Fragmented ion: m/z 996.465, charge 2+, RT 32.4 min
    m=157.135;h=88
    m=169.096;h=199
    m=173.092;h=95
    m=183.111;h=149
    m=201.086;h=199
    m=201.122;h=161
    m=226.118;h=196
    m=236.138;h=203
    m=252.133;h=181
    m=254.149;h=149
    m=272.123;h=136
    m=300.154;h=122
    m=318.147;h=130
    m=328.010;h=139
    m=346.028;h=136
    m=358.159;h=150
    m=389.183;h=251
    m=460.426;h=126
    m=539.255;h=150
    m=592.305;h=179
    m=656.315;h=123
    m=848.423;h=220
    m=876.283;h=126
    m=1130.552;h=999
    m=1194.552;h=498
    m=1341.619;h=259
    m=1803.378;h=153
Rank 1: (ac)-M(ox)KAYVFPGQGAQFTGM(ox)GK
Chance of being right: 90%
PTMs: acetylation on the N-terminus, oxidation on M1 and oxidation on M16
Formula: C89H134N22O26S2
Explained intensity: 51%
Backbone bonds with an ion: 4 of 17
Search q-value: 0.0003
Protein's organism: Flavobacterium johnsoniae
Measured neutral mass: 1990.915 Da
Marked peaks: 254.149 b2-CH4SO, 318.147 b2, 389.183 b3, 539.255 int. PGQGAQ, 592.305 y6-CH4SO, 848.423 y9-CH4SO, 1130.552 y12-CH4SO, 1194.552 y12, 1341.619 y13

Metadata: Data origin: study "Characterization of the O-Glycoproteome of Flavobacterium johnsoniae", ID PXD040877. The biological material was derived from Flavobacterium johnsoniae UW101. Recorded for this sample: strain: UW101; material: soluble fraction; extract: SDS-PAGE gel bands, trypsin digest. enzyme=trypsin. Recorded on Orbitrap Fusion Lumos.